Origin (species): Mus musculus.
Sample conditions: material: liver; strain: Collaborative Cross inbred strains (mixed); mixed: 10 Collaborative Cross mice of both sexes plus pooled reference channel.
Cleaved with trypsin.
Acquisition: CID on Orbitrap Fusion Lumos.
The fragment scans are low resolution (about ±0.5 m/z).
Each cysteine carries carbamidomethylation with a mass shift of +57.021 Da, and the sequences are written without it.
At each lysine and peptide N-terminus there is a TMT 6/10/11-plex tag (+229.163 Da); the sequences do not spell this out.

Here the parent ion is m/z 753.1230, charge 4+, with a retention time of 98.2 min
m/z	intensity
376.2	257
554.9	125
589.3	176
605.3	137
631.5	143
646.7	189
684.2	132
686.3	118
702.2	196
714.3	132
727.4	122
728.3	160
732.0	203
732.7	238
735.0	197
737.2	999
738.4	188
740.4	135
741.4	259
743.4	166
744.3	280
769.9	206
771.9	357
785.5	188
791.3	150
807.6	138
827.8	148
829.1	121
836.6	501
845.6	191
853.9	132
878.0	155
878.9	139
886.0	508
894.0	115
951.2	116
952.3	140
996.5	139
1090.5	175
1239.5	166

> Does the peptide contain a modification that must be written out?
Yes, it has oxidation on M12.

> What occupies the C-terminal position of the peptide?
K (lysine).

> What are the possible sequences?
LDFWDDSMVEFM[+15.9949]THHGNLNVK
Confidence: high, 99%

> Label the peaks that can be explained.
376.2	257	y1
554.9	125	unassigned
589.3	176	y3
605.3	137	b3
631.5	143	unassigned
646.7	189	unassigned
684.2	132	unassigned
686.3	118	unassigned
702.2	196	y4 or y16³⁺
714.3	132	unassigned
727.4	122	unassigned
728.3	160	unassigned
732.0	203	unassigned
732.7	238	unassigned
735.0	197	unassigned
737.2	999	unassigned
738.4	188	unassigned
740.4	135	y17³⁺
741.4	259	unassigned
743.4	166	unassigned
744.3	280	unassigned
769.9	206	unassigned
771.9	357	y11²⁺
785.5	188	unassigned
791.3	150	b4
807.6	138	b11²⁺ or b18³⁺
827.8	148	unassigned
829.1	121	unassigned
836.6	501	y12²⁺
845.6	191	unassigned
853.9	132	unassigned
878.0	155	unassigned
878.9	139	unassigned
886.0	508	y13²⁺
894.0	115	unassigned
951.2	116	unassigned
952.3	140	unassigned
996.5	139	unassigned
1090.5	175	unassigned
1239.5	166	b8

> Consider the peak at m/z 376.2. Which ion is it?
m/z 376.2 is identified as y1, representing the last residue (K), charge 1+.

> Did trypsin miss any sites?
No missed sites.

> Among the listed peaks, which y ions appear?
y1, y3, y11, y12, y13 and y17.

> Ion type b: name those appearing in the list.
b3, b4 and b8.